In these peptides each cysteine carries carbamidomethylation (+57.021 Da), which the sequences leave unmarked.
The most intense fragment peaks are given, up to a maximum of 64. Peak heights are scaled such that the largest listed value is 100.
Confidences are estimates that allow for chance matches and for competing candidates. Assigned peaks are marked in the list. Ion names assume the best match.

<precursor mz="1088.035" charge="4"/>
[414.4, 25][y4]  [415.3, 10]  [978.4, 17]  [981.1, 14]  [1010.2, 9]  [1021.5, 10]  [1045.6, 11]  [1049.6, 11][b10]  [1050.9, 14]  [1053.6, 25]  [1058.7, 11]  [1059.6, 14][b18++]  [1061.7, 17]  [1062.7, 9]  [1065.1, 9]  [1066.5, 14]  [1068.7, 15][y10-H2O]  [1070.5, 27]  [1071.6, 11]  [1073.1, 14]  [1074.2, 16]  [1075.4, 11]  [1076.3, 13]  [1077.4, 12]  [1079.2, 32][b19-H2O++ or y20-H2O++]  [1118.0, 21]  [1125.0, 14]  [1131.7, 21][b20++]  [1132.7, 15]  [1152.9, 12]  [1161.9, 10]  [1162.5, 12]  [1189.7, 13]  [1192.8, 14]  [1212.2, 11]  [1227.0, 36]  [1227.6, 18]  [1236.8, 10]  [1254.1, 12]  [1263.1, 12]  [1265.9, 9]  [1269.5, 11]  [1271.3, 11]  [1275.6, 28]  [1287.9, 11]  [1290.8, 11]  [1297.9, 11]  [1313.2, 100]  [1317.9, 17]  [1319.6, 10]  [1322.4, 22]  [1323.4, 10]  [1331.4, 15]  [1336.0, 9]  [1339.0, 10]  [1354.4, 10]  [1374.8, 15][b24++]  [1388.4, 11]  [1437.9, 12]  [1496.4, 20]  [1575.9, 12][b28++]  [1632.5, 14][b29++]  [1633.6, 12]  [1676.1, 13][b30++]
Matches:
* SAIRDPNPVVCLENEIM(+15.99)YGSPFEISDEALSPDFLIPIGK 0.90
PTMs: oxidation on M17 | Intensity explained: 17% | Cleavages seen: 8 of 38 | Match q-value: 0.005 | Order not fixed by the main ion series: S1-V10, C11-Y18, G19-S20, P21-I24, S25-A28, P31-I35, P36-K39

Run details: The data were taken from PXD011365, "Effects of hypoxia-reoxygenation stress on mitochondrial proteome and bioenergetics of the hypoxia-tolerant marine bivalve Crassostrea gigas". Biological source: Magallana gigas. The sample: material: gill mitochondria; extract: phosphoprotein-enriched mitochondrial proteins. Proteins were digested with trypsin. Fragment tolerance: 0.5 m/z.